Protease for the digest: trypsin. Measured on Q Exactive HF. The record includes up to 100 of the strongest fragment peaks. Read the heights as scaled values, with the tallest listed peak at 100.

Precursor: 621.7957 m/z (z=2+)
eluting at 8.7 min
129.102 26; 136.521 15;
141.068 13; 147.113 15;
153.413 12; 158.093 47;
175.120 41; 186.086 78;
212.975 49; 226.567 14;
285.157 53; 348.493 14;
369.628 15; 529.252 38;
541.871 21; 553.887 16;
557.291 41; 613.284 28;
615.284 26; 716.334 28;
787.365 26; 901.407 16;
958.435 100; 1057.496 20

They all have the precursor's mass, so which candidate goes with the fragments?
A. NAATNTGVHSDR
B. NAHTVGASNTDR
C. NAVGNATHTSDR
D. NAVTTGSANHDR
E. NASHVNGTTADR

NAVGNATHTSDR, labeled C.

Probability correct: 99%
Labelled peaks: 158.09 a2 | 175.12 y1 | 186.09 b2 | 285.16 b3 | 529.25 y10 2+ | 613.28 precursor-NH3 2+ | 615.28 y5 | 716.33 y6 | 787.37 y7 | 901.41 y8 | 958.44 y9 | 1057.50 y10